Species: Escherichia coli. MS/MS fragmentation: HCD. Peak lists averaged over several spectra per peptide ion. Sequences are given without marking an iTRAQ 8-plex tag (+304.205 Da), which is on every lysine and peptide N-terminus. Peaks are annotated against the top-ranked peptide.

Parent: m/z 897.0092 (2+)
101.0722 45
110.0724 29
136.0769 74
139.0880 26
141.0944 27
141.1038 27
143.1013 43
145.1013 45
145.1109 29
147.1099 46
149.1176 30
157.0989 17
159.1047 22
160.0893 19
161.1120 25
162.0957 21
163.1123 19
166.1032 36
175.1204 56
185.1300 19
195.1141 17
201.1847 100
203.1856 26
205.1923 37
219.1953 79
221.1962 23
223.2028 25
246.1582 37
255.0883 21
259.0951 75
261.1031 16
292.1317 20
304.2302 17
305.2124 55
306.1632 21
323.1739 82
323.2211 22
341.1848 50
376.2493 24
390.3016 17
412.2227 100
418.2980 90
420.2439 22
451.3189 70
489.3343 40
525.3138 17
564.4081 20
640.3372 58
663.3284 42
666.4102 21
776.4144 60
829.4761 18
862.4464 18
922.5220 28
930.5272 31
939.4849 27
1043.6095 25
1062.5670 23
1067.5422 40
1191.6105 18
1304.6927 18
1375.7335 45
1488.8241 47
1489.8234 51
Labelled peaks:
* 175.1204 = y1 +R
* 246.1582 = y2 +A
* 862.4464 = y8
* 1062.5670 = y10 +SL
* 1191.6105 = y11 +E
* 1304.6927 = y12 +L
* 1375.7335 = y13 +A
* 418.2980 = b1 +L
* 489.3343 = b2 +A
* 390.3016 = a1
* 136.0769 = imm. Y
* 305.2124 = cleaved tag
Interpretation: LALESLGLGPYEAR
Assignment confidence: 0.99
Modified residues: only the fixed ones; Elemental formula: C74[13C]7H133N20[15N]O24; Cleavages seen: 7 of 13; Protein: Glutathione-regulated potassium-efflux system protein KefC (kefC, P03819); Residues: 528-541; Taxon: Escherichia coli